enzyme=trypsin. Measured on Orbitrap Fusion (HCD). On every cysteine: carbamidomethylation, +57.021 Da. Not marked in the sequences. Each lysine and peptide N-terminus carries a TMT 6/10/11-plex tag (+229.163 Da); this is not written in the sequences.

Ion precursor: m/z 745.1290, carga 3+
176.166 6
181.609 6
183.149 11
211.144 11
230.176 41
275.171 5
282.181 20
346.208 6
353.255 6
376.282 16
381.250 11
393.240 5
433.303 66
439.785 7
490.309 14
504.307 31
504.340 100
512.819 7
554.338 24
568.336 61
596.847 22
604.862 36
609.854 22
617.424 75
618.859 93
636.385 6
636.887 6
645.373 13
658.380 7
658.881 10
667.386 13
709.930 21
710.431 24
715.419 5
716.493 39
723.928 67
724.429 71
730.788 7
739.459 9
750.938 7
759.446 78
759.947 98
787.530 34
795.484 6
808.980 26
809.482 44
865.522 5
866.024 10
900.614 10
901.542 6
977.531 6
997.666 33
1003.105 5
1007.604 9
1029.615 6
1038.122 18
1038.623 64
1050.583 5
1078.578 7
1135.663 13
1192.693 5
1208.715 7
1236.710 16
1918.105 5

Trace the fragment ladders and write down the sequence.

At charge 3+, a precursor m/z of 745.1290 gives a neutral mass of 2232.365 Da.

Reading from the C-terminal end, the y series starts at water plus a proton (19.018):
y1 376.282: +357.264 = K(+229.16)
y2 433.303: +57.021 = G
y3 504.340: +71.037 = A
y4 617.424: +113.084 = L/I
y5 716.493: +99.069 = V
y6 787.530: +71.037 = A
y7 900.614: +113.084 = L/I
y8 997.666: +97.052 = P
From the last y ion to the whole peptide (MH+): 1235.71 = a gap, not read here

The b ladder begins at 1.007 (a proton) and is read from the N-terminus:
b1 393.240: +392.233 = Y with the terminal +229.16
b? 1007.604: +614.364 = a gap, not read here
b? 1135.663: +128.059 = Q
b? 1236.710: +101.047 = T

Together the steps give Y<gap 614.364>QTPLAVLAGK, with each open stretch written as its mass. Read L as L or I.

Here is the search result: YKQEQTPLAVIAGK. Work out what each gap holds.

614.364: K(+229.16)QE, 614.359 by calculation
Its calculated mass is 2232.345 Da, and the precursor gives 2232.365.

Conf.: 99%
Peak annotations:
376.282,y1
393.240,b1
433.303,y2
439.785,b3^2
504.307,b4^2
504.340,y3
568.336,b5^2
609.854,b6-H2O^2
617.424,y4
618.859,b6^2
658.380,b7-H2O^2
658.881,b7-NH3^2
667.386,b7^2
715.419,b8-NH3^2
716.493,y5
723.928,b8^2
724.429,b8^2 13C
739.459,parent-NH3^3
750.938,b9-NH3^2
759.446,b9^2
759.947,b9^2 13C
787.530,y6
808.980,b10^2
809.482,b10^2 13C
865.522,b11^2
866.024,b11^2 13C
900.614,y7
997.666,y8
1007.604,b4
1135.663,b5
1208.715,a6
1236.710,b6